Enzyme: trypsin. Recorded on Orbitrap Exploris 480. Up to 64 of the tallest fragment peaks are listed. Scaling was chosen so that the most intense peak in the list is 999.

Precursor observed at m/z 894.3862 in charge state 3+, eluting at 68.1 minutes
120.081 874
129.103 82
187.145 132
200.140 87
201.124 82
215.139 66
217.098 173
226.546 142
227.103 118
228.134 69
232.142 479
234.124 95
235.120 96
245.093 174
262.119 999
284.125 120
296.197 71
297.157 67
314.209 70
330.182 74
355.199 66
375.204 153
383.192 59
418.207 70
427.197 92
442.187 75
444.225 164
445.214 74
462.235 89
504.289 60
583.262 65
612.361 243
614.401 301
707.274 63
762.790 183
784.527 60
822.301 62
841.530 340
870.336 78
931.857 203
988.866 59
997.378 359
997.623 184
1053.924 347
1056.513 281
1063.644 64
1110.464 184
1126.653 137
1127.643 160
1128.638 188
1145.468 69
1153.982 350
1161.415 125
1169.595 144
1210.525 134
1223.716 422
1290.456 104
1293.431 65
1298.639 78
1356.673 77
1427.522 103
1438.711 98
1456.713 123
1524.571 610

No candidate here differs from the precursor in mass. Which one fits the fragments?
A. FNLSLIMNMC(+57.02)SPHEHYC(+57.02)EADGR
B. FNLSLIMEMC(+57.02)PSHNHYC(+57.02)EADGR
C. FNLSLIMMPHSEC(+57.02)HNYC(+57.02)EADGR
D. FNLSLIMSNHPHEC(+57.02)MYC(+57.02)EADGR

D, FNLSLIMSNHPHEC(+57.02)MYC(+57.02)EADGR.

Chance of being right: 0.99
Peaks accounted for:
232.142,y2
418.207,y4
707.274,y6
870.336,y7
1161.415,y9
1290.456,y10
1427.522,y11
1524.571,y12
762.790,y12^2
931.857,y15^2
997.378,y16^2
1053.924,y17^2
1110.464,y18^2
1153.982,y19^2
1210.525,y20^2
262.119,b2
375.204,b3
462.235,b4
988.866,y16-17^2
1145.468,y19-17^2
245.093,b2-17
444.225,b4-18
445.214,b4-17
234.124,a2
200.140,internal NL-28
201.124,internal LS
228.134,internal NL
235.120,internal HP
296.197,internal LSL-18
314.209,internal LSL
120.081,imm. F